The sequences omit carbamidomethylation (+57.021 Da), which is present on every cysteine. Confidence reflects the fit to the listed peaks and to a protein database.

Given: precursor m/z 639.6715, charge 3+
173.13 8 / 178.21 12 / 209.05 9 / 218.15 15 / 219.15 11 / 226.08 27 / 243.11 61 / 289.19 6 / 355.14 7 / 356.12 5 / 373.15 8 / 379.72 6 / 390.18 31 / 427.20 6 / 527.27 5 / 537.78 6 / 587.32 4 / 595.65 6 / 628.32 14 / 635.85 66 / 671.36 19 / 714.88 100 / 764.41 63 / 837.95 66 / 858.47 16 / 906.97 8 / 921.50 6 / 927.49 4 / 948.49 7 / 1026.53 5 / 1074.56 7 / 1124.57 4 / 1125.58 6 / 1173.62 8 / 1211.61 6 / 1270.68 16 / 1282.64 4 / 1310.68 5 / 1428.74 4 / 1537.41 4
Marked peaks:
  218.15 y2
  289.19 y3
  927.49 y10
  1074.56 y11
  537.78 y11(2+)
  587.32 y12(2+)
  1270.68 y13
  635.85 y13(2+)
  671.36 y14(2+)
  1428.74 y15
  714.88 y15(2+)
  764.41 y16(2+)
  837.95 y17(2+)
  243.11 b2
  390.18 b3
  226.08 b2-NH3
  373.15 b3-NH3
Ranked matches:
1. NQFVSAPVFGRPDAAAAAK (secure, 99%)
Formula: C86H133N25O25
Monoisotopic mass: 1915.9904 Da
Mass error: +1.2 ppm
Cleavages seen: 10 of 18

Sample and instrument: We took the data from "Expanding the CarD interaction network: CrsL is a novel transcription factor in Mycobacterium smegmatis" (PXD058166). Sample species: Mycolicibacterium smegmatis. Sample conditions: material: cells; genotype: wild type (untagged); time: stationary phase (24 h); medium: Middlebrook 7H9 with 0.2% glycerol and 0.05% Tween 80; extract: anti-FLAG immunoprecipitation eluate. The digest was prepared with trypsin. The fragmentation method was HCD, and the measurements were made on Orbitrap Fusion Lumos.